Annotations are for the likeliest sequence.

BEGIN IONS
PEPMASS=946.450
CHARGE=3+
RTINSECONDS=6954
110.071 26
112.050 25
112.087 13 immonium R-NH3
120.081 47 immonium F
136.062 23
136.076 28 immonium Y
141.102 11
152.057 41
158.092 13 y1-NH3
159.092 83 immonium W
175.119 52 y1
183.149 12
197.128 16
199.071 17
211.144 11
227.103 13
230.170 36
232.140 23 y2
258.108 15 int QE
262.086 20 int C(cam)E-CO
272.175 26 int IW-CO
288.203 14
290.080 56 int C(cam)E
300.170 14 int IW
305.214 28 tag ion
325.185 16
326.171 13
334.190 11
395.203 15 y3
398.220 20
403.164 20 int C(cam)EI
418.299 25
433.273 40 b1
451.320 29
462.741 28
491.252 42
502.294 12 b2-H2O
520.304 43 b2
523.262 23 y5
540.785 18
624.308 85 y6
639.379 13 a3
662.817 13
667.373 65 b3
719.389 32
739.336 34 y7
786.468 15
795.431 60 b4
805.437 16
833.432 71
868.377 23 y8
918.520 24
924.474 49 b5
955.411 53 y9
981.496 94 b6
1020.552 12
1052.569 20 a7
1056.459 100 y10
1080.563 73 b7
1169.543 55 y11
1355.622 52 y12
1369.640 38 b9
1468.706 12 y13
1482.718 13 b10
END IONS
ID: (tmtpro)-QSFQEGVC(cam)EIWLTSEDTGAYGR
Assignment confidence: 0.99
Competing matches: -
Elemental formula: C117[13C]7H186N30[15N]2O42S | Monoisotopic mass: 2836.3299 Da | Share of listed intensity explained: 69% | Bond coverage: 19 of 21 | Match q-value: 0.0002 | Precursor neutral mass: 2836.328 Da

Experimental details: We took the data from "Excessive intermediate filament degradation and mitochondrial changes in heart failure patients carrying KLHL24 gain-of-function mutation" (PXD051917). Sample from Homo sapiens. The digest was prepared with trypsin. Spectra were acquired by HCD fragmentation; the instrument was Orbitrap Exploris 480.